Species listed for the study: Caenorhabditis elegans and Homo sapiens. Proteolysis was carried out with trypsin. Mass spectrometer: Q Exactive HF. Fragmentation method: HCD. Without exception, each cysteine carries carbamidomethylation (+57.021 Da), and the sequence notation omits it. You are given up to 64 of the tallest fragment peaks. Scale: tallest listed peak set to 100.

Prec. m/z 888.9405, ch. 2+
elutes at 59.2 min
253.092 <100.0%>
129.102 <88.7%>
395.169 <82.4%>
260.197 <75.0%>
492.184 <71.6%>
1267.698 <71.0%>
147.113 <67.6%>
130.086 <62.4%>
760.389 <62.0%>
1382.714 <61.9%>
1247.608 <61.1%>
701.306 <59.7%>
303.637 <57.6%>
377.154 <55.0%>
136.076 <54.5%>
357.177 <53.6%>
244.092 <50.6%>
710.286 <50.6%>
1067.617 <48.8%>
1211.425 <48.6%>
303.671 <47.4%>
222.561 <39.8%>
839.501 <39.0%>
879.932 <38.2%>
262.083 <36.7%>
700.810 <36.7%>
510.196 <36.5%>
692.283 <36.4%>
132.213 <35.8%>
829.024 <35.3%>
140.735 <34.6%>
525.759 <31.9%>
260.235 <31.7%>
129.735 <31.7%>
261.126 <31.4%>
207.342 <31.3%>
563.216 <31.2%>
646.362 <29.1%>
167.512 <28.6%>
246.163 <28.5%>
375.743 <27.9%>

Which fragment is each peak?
{"147.11": "y1", "260.20": "y2", "839.50": "y7", "1067.62": "y9", "1267.70": "y11", "1382.71": "y12", "760.39": "y13^2", "395.17": "b3", "510.20": "b4", "710.29": "b6", "129.10": "y1-H2O", "130.09": "y1-NH3", "377.15": "b3-H2O", "492.18": "b4-H2O", "563.22": "b5-H2O", "700.81": "b12-H2O^2", "701.31": "b12-NH3^2", "879.93": "p-H2O^2", "253.09": "internal-HD"}

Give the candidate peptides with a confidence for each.
EQHDAEVEHLTEVLK (confidence 99%)

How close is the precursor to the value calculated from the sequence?
We calculate m/z 888.9418, so the error is -1.4 ppm.

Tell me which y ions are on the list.
y1, y2, y7, y9, y11, y12 and y13.

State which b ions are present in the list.
b3, b4 and b6.

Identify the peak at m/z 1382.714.
Identity of m/z 1382.714: y12 - the last 12 residues (DAEVEHLTEVLK), charge 1+.